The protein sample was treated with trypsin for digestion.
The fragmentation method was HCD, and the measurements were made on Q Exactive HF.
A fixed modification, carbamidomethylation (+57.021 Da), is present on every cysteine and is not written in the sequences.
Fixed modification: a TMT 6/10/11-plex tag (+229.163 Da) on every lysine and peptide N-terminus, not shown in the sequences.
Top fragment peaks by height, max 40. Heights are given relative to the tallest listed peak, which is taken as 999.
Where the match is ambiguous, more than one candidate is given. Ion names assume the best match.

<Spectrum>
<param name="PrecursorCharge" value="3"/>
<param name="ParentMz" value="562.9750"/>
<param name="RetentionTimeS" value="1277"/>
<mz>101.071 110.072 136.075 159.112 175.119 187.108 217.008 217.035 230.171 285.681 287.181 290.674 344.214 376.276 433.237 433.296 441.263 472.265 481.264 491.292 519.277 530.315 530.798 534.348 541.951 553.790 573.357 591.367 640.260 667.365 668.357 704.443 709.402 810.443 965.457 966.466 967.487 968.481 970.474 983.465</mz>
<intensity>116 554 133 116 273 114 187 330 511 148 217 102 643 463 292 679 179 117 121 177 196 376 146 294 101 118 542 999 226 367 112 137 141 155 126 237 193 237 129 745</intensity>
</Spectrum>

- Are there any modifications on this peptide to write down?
  No.

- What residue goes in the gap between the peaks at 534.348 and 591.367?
  The residue mass of glycine (G) is 57.021, which matches the gap of 57.019.

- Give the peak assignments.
  376.28 is y1 +K, 433.30 is y2 +G, 534.35 is y3 +T, 591.37 is y4 +G, 704.44 is y5 +I, 344.21 is b1 +N, 441.26 is b2 +P, 667.37 is b4 +PE, 983.47 is b7 +NSD, 573.36 is y4-H2O, 287.18 is y4-H2O++, 965.46 is b7-H2O, 640.26 is internal PPENSD, 230.17 is tag ion

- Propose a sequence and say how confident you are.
  NPPENSDIGTGK
Estimated probability: 99%

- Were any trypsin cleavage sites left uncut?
  There are none.

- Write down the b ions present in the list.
  b1, b2, b4 and b7.

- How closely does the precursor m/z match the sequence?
  Computed m/z 562.9736, giving +2.5 ppm error.

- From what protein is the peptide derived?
  Eukaryotic translation initiation factor 5 (Eif5, Q07205), residues 144 to 155 (other genes whose proteins hold it: 1).